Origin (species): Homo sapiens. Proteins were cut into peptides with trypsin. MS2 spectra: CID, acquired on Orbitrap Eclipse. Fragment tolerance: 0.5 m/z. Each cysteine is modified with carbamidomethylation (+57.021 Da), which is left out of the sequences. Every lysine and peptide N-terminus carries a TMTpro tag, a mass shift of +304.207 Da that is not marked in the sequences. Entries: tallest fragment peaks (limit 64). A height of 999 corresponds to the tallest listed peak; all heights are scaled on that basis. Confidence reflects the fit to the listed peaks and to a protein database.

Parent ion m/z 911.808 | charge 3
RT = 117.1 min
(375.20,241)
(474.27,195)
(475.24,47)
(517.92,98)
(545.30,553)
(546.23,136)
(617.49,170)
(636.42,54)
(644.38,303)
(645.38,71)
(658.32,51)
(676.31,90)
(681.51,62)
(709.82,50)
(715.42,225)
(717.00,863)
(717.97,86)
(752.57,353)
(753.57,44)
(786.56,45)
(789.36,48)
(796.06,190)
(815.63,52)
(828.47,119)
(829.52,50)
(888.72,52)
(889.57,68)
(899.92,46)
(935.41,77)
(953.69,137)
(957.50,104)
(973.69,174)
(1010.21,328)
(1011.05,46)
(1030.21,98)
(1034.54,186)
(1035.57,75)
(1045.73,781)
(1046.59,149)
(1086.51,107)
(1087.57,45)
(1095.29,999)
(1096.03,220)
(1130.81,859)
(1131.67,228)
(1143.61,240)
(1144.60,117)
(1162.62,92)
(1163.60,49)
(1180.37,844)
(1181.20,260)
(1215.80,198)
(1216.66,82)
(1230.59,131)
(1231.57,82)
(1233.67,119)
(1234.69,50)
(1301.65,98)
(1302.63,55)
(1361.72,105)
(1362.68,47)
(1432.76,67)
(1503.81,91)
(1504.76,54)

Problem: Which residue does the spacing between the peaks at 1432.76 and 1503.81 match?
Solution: Observed 71.05, residue mass 71.04, matched to alanine (A).

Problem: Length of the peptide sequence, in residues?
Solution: The peptide has 23 residues.

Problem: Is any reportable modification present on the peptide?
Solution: No, none to report.

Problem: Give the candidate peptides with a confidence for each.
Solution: ELQEMVQAQAASGEELAVAVAER
Confidence: near certain, 99%

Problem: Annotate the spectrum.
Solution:
y3: 375.20
y4: 474.27
y4 isotope: 475.24
b6++: 517.92
y5: 545.30
y5 isotope: 546.23
b8++: 617.49
y6: 644.38
y6 isotope: 645.38
b3-NH3: 658.32
y7: 715.42
b10++: 717.00
b11++: 752.57
b12++: 796.06
b13-H2O++: 815.63
y8: 828.47
y8 isotope: 829.52
y18++: 899.92
b5: 935.41
b15++: 953.69
y9: 957.50
b16++: 1010.21
y20++: 1030.21
b6: 1034.54
b6 isotope: 1035.57
b17++: 1045.73
y10: 1086.51
y10 isotope: 1087.57
b18++: 1095.29
b19++: 1130.81
y11: 1143.61
b7: 1162.62
b7 isotope: 1163.60
b20++: 1180.37
b21++: 1215.80
y12: 1230.59
y12 isotope: 1231.57
b8: 1233.67
b8 isotope: 1234.69
y13: 1301.65
y13 isotope: 1302.63
b9: 1361.72
b9 isotope: 1362.68
b10: 1432.76
b11: 1503.81
b11 isotope: 1504.76

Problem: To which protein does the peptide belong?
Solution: Retinaldehyde-binding protein 1 (RLBP1, P12271), residues 65 to 87.

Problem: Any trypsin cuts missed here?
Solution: It has none.

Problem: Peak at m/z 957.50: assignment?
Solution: The ion observed at m/z 957.50 is y9. It represents the last 9 residues (ELAVAVAER), charge 1+.

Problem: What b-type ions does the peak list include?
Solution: b5, b6, b7, b8, b9, b10, b11, b12, b15, b16, b17, b18, b19, b20 and b21.